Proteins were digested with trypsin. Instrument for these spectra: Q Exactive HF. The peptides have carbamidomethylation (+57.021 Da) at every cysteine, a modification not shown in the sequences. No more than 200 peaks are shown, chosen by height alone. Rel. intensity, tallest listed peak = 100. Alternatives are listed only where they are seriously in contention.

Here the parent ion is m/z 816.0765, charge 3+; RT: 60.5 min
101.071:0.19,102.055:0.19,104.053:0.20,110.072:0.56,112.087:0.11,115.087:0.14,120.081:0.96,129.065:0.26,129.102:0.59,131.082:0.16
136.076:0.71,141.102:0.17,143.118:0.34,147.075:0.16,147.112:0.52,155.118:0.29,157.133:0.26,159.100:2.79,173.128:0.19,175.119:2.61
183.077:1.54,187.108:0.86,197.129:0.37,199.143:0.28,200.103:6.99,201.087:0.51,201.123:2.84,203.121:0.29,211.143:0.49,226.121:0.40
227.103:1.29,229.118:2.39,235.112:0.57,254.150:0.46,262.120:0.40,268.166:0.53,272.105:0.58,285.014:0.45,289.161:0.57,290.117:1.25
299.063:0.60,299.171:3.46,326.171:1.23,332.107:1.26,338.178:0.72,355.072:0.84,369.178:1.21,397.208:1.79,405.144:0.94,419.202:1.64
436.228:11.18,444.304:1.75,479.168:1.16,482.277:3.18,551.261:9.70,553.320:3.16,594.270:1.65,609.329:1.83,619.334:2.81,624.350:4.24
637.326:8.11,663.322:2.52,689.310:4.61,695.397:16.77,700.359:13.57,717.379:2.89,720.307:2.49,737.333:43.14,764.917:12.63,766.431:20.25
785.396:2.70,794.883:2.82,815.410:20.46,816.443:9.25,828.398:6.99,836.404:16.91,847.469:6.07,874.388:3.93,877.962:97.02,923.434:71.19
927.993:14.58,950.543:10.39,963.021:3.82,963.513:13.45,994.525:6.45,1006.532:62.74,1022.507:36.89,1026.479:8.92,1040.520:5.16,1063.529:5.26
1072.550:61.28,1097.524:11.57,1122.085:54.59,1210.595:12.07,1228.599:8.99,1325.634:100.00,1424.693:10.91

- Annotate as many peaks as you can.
  175.12 y(1) +R; 289.16 y(2) +N; 436.23 y(3) +F; 551.26 y(4) +D; 737.33 y(5) +W; 369.18 y(5)++; 836.40 y(6) +V; 923.43 y(7) +S; 1022.51 y(8) +V; 229.12 b(2) +DL; 637.33 b(6); 847.47 b(8) +PL; 994.53 b(9) +F; 1210.60 b(11) +TD; 1325.63 b(12) +D; 663.32 b(12)++; 1424.69 b(13) +V; 419.20 y(3)-NH3; 720.31 y(5)-NH3; 201.12 a(2); 187.11 internal VS; 199.14 internal VV; 211.14 internal PL; 262.12 internal FN; 332.11 internal TDD; 689.31 internal PLFTDD; 110.07 imm(H); 112.09 imm(R-NH3); 120.08 imm(F)

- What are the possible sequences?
  DLASIHPLFTDDVVSVWDFNR [99%]

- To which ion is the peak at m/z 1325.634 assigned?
  The identity of the m/z 1325.634 peak is b(12): the first 12 residues (DLASIHPLFTDD), charge 1+.

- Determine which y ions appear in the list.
  y1, y2, y3, y4, y5, y6, y7 and y8.